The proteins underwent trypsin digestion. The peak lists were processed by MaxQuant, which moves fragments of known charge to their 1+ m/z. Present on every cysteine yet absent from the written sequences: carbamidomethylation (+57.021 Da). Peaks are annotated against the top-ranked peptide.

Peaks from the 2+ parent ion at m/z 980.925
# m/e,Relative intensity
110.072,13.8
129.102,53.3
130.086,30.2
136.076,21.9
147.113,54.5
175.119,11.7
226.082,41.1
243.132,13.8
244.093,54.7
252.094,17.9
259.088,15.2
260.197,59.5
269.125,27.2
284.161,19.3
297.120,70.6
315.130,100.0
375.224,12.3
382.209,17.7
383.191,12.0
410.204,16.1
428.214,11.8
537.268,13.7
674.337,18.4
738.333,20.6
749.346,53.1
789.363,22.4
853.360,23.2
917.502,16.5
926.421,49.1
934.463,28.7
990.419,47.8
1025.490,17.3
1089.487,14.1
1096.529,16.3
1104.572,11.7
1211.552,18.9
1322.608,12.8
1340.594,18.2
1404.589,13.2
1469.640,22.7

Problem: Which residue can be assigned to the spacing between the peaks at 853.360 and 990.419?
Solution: Between the peaks lies a gap of 137.059, matching histidine (H), for which the residue mass is 137.059.

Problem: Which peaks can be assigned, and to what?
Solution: 110.072 (immonium H), 129.102 (y1-18), 130.086 (y1-17), 147.113 (y1), 226.082 (b2-18), 243.132 (LE internal), 244.093 (b2), 260.197 (y2), 297.120 (b3-18), 315.130 (b3), 375.224 (y3), 410.204 (b4-18), 428.214 (b4), 674.337 (y6-64), 738.333 (y6), 789.363 (y7-64), 853.360 (y7), 926.421 (y8-64), 990.419 (y8), 1025.490 (y9-64), 1089.487 (y9), 1096.529 (y10-64), 1211.552 (y11-64), 1340.594 (y12-64), 1404.589 (y12), 1469.640 (y13-64)

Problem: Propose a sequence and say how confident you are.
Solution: ENALEEDAVHDTM[Oxidation]DDLK
Confidence: 99%

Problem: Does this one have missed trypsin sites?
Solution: Zero missed sites.

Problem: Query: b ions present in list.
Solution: b2, b3 and b4.

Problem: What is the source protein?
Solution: Charged multivesicular body protein 7 (LOC118278716, A0A9R0E5S3, Spodoptera frugiperda), residues 335 to 351 (other genes whose proteins hold it: 1).

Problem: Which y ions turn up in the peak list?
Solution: y1, y2, y3, y6, y7, y8, y9 and y12.